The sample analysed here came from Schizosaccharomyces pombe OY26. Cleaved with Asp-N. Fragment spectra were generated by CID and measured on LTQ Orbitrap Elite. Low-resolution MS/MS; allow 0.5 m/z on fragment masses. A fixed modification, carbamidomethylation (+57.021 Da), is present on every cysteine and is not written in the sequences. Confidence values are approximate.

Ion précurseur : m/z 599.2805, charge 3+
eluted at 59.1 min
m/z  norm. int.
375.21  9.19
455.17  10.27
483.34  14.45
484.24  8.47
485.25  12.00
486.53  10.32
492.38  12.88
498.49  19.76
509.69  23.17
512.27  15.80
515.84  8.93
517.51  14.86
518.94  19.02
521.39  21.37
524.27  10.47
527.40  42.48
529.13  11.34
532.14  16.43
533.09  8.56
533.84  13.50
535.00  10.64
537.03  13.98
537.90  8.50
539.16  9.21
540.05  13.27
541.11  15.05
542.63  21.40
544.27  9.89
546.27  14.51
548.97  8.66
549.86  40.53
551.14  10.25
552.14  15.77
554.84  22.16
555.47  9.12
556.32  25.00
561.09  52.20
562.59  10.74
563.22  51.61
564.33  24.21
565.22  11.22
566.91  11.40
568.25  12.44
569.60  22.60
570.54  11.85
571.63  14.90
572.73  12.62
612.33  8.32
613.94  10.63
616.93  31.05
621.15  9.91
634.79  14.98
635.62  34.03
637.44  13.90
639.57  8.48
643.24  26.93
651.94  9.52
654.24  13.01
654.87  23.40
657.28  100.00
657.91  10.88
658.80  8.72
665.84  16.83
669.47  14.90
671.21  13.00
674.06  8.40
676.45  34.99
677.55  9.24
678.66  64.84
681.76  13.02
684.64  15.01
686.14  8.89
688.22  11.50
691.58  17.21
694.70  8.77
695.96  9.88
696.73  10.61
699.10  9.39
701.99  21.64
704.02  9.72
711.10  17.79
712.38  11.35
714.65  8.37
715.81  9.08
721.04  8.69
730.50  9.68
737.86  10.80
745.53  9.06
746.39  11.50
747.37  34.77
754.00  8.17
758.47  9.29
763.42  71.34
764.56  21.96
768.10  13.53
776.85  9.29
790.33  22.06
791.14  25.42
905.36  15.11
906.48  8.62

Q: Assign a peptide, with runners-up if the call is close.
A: DTSHSTFEKSLQERM
Conf.: 0.99

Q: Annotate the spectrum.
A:
517.51 b9²⁺
527.40 y13³⁺
549.86 b14³⁺
561.09 b10²⁺ or y14³⁺
563.22 y4
564.33 y4 isotope
676.45 y5
677.55 y5 isotope
678.66 y11²⁺
763.42 y6
764.56 y6 isotope
905.36 b8
906.48 b8 isotope

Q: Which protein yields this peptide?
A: Putative coatomer subunit alpha (SPBPJ4664.04, Q96WV5), residues 819 to 833.

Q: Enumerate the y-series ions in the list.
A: y4, y5, y6, y11 and y13.

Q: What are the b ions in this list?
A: b8, b9 and b14.